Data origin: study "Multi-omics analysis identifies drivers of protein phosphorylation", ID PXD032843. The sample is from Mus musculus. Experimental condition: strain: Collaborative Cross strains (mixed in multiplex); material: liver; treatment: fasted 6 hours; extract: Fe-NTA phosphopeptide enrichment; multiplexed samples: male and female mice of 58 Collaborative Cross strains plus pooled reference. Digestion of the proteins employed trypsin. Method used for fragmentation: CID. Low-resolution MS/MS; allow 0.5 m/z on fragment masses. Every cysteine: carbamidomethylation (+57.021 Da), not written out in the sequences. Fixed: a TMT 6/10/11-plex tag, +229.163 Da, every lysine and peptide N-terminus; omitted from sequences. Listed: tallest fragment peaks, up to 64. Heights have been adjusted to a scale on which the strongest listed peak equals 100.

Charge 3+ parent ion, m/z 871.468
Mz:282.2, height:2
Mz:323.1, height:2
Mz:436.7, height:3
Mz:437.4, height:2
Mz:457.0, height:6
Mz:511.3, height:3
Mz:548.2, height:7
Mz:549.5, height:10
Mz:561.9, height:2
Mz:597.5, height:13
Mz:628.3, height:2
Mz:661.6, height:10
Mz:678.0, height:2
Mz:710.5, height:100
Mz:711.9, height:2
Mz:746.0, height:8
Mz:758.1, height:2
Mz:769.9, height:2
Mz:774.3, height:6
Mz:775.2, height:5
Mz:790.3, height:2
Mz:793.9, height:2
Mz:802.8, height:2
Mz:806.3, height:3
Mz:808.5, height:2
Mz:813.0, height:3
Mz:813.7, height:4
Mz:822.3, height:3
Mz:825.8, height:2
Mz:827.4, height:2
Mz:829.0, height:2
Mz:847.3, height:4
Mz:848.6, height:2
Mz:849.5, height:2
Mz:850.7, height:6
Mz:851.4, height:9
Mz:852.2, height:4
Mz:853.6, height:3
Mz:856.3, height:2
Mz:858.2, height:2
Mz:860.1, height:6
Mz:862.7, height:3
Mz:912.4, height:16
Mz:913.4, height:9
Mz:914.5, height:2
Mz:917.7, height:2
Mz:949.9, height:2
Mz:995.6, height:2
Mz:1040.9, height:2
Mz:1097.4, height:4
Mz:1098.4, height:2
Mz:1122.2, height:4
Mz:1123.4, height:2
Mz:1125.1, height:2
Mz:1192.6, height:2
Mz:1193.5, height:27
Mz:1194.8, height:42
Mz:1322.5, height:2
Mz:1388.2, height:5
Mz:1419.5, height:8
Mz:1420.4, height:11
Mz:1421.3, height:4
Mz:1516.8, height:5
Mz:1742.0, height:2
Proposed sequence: EGVLGQVPLAPPQPGAPPS(ph)PAPAR
ID confidence: 99%
PTMs: phosphorylation on S19
Explained intensity: 56%
Source protein: Protein PRRC2A (Prrc2a, Q7TSC1)
Location: 1127-1150
Species: Mus musculus
Order taken from the database: E1-L4, G5-V7, P8-L9, P12-Q13, P14-A16, P17-S19, P20-R24
Annotated peaks: 511.3 -> y5; 436.7 -> y8 2+; 1097.4 -> y11; 549.5 -> y11 2+; 1322.5 -> y13; 1419.5 -> y14; 710.5 -> y14 2+; 746.0 -> y15 2+; 850.7 -> y17 2+; 628.3 -> b4; 912.4 -> b7; 1193.5 -> b10; 597.5 -> b10 2+; 774.3 -> y8-H3PO4; 661.6 -> y13 2+ or y14-H3PO4 2+; 913.4 -> b7 iso1; 1098.4 -> y11 iso1